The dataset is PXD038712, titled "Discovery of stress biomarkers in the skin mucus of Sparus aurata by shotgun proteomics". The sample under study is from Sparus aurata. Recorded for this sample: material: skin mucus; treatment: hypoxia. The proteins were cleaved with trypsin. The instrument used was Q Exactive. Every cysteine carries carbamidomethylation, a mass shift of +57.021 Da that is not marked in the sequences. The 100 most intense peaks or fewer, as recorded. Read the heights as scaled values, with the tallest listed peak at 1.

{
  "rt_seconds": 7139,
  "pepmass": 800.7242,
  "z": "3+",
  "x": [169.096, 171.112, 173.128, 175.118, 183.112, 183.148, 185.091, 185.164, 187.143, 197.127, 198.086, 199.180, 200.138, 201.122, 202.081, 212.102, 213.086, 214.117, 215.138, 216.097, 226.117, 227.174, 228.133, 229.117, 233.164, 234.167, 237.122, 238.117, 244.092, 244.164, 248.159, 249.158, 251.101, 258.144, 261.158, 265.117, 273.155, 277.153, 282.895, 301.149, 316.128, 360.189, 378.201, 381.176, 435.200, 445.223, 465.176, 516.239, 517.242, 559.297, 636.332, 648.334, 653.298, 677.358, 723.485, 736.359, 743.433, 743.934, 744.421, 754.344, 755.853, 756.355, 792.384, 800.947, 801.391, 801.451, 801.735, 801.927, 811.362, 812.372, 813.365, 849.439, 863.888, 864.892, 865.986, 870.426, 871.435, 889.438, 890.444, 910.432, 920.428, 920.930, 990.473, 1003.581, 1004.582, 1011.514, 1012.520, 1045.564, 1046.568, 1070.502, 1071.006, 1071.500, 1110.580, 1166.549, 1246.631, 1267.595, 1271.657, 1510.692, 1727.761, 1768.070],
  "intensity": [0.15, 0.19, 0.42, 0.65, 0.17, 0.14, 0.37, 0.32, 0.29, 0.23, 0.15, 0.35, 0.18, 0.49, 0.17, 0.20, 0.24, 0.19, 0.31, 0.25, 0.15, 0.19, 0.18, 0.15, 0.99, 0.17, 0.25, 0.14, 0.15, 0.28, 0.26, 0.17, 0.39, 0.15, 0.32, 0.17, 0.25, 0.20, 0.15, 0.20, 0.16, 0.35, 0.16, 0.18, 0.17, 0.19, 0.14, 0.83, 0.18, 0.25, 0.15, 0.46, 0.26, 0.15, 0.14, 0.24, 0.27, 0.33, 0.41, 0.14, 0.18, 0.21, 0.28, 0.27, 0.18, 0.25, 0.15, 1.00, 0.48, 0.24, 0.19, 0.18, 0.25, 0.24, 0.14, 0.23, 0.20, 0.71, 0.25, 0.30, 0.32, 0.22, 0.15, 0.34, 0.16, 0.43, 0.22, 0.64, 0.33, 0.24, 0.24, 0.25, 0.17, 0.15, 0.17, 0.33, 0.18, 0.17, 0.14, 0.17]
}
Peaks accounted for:
  175.118 y1
  516.239 y4
  653.298 y5
  754.344 y6
  811.362 y7
  910.432 y8
  1166.549 y10
  1267.595 y11
  1510.692 y13
  755.853 y13^2
  813.365 y14^2
  863.888 y15^2
  920.428 y16^2
  1070.502 y20^2
  261.158 b2
  233.164 a2
  202.081 int(SGG)
  214.117 int(GGV)
  258.144 int(LSG)
  301.149 int(SGGV)
  234.167 a2 isotope
  517.242 y4 isotope
  756.355 y13^2 isotope
  812.372 y7 isotope
  920.930 y16^2 isotope
  1071.006 y20^2 isotope
  1071.500 y20^2 2nd isotope
Best match: FLSGGVLTDGWTQQVGTHPEDR 0.99
Elemental formula: C105H158N30O35
Theoretical neutral mass: 2399.1506 Da
Error: +0.1 ppm
Explained intensity: 30%
Bond coverage: 13 of 21
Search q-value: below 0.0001
Species: Sparus aurata
Precursor neutral mass: 2399.151 Da
Order taken from the database: F1-L2, S3-V6, G10-W11, P19-D21
Probable second peptide in the scan: LLQSNPVLEAFGNAK, 2+, precursor 800.94. Ions: b2 227.174, y7 736.359, y8 849.439, y10 1045.564, y12 1246.631